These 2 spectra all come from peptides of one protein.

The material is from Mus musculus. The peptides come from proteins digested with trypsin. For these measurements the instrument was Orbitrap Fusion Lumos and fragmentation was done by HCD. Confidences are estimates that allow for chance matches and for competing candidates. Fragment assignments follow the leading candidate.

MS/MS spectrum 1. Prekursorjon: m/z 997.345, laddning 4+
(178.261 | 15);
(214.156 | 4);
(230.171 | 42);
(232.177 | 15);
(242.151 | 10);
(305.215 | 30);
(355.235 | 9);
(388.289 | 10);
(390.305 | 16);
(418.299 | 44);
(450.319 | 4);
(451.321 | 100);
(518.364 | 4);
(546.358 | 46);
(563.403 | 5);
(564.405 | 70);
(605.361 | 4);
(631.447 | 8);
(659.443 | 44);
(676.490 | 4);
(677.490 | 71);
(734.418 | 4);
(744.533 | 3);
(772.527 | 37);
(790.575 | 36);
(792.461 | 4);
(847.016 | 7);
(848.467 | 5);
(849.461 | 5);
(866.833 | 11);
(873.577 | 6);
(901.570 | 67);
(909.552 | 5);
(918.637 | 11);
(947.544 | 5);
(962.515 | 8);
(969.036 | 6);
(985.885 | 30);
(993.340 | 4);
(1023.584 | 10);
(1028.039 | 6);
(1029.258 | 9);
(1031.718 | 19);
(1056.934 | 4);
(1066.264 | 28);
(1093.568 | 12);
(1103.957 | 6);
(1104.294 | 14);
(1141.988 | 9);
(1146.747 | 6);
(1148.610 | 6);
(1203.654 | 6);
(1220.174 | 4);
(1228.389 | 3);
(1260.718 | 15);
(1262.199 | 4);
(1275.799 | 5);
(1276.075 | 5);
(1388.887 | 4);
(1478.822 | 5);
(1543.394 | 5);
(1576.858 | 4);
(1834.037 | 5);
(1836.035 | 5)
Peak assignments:
214.156,internal QL-CO
242.151,internal QL
305.215,intact tag
355.235,internal QLL
390.305,a1
418.299,b1
451.321,y1
518.364,a2
546.358,b2
564.405,y2
605.361,internal DGK(+304.21)
631.447,a3
659.443,b3
677.490,y3
734.418,internal DK(+304.21)W
744.533,a4
772.527,b4
790.575,y4
792.461,internal PFDK(+304.21)
847.016,b9 2+
866.833,b14 3+
873.577,a5
901.570,b5
909.552,y15 3+
918.637,y5
947.544,b16 3+
985.885,b17 3+
1023.584,b18 3+
1029.258,y18 3+
1031.718,y6
1066.264,b19 3+
1093.568,internal PFDK(+304.21)WD
1103.957,b20 3+
1104.294,b20 3+ iso1
1146.747,y7
1260.718,b8
1275.799,y8
1543.394,y18 2+
Candidate sequences: {"(+304.21)-LQLLEPFDK(+304.21)WDGK(+304.21)DLEDLQILIK(+304.21)": "99%"}

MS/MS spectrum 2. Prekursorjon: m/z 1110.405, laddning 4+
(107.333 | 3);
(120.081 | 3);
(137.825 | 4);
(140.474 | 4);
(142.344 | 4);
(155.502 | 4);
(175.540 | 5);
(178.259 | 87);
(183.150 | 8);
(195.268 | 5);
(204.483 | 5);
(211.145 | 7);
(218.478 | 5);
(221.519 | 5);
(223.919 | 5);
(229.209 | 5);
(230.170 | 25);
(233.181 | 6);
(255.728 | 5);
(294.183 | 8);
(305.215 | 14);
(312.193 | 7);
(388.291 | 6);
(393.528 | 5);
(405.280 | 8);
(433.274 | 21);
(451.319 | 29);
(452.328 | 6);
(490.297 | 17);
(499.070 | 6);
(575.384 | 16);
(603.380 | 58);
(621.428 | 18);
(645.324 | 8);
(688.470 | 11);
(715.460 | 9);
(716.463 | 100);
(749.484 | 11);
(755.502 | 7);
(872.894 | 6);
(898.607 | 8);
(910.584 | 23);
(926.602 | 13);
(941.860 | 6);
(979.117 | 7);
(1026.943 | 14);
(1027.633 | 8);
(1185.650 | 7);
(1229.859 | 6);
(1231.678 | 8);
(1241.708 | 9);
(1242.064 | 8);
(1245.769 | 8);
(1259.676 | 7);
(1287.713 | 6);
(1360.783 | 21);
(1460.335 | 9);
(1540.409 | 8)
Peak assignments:
120.081,imm F
183.150,internal LP-CO
211.145,internal LP
294.183,internal PLT-H2O
305.215,intact tag
312.193,internal PLT
405.280,a1
433.274,b1
451.319,y1
490.297,b2
575.384,a3
603.380,b3
621.428,y3
645.324,internal PLTFAD
688.470,a4
716.463,b4
749.484,y4
872.894,y15 3+
898.607,a6
910.584,y11 2+
926.602,b6
979.117,y12 2+
1026.943,y19 3+
1241.708,b17 2+
1245.769,b9
1360.783,b10
Candidate sequences: {"(+304.21)-QGLLPLTFADPSDYNK(+304.21)IHPVDK(+304.21)LTIQGLK(+304.21)": "99%"}

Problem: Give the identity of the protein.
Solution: Aconitate hydratase, mitochondrial (Aco2, Q99KI0).

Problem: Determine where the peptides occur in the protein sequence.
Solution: LQLLEPFDKWDGKDLEDLQILIK (565-587), QGLLPLTFADPSDYNKIHPVDKLTIQGLK (702-730).

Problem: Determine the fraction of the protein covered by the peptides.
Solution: Coverage = 52/780 residues = 7%.